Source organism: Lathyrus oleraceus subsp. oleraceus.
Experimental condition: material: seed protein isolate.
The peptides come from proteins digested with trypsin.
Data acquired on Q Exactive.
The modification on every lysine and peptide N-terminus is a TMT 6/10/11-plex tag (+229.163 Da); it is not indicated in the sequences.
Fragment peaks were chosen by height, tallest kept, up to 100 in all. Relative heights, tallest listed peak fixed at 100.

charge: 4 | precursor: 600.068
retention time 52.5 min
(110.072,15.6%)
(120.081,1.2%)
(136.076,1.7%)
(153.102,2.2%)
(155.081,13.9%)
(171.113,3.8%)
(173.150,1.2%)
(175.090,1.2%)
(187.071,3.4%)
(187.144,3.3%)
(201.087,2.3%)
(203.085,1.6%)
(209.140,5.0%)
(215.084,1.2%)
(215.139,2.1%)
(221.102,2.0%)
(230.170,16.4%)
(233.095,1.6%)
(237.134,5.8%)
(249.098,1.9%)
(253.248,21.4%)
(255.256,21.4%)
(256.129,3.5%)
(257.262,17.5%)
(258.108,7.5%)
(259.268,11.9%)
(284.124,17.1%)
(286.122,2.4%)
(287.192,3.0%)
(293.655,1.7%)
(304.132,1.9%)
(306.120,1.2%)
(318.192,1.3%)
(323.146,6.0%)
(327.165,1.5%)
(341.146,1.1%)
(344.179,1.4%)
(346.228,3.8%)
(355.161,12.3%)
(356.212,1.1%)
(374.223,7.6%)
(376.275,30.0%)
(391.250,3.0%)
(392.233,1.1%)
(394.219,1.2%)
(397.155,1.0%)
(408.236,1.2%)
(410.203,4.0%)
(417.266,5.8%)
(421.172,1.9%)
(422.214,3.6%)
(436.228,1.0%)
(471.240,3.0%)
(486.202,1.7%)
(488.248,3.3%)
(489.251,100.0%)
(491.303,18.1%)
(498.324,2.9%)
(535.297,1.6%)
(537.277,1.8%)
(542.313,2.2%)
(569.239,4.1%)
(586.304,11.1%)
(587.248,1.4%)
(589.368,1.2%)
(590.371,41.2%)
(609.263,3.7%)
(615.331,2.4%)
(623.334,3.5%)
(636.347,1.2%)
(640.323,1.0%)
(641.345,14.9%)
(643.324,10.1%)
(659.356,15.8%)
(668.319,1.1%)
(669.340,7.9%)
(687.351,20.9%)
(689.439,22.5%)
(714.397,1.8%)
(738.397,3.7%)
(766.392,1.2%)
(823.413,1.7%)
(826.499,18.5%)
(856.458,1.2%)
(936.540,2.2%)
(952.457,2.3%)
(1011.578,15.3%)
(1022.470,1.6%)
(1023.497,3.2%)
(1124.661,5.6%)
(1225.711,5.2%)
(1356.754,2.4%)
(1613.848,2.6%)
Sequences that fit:
1) GSDPTPGEAMTIGQHVVDK (confidence 0.99)
Intensity explained: 74%; Bond coverage: 16 of 18; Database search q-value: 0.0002; Protein match: Oil body-associated protein 2A (KIW84_015179, A0A9D5BQ22); Position in protein: 15-33; Species: Pisum sativum; Measured neutral mass: 2396.243 Da; Order taken from the database: G7-E8, G13-Q14
Ions assigned: 110.072 Imm-H, 155.081 internal PG, 171.113 internal IG, 175.090 internal AM-CO, 187.071 internal GE, 187.144 internal TI-CO, 201.087 internal EA, 203.085 internal AM, 209.140 internal HV-CO, 215.084 internal MT-H2O, 215.139 internal TI, 230.170 tag ion, 233.095 internal MT, 237.134 internal HV, 256.129 internal TPG, 258.108 internal GEA, 284.124 internal PGE, 286.122 internal AMT-H2O, 287.192 b1, 304.132 internal AMT, 323.146 internal GQH, 346.228 a2, 355.161 internal PGEA, 356.212 b2-H2O, 374.223 b2, 376.275 y1, 422.214 internal GQHV, 436.228 internal IGQH, 471.240 b3-H2O, 486.202 internal PGEAM, 489.251 b3, 491.303 y2, 586.304 b4, 587.248 internal PGEAMT, 590.371 y3, 659.356 a5, 669.340 b5-H2O, 687.351 b5, 689.439 y4, 714.397 y11^2, 766.392 b6-H2O, 823.413 b7-H2O, 826.499 y5, 936.540 y6-H2O, 952.457 b8-H2O, 1011.578 y7, 1023.497 b9-H2O, 1124.661 y8, 1225.711 y9, 1356.754 y10, 1613.848 y13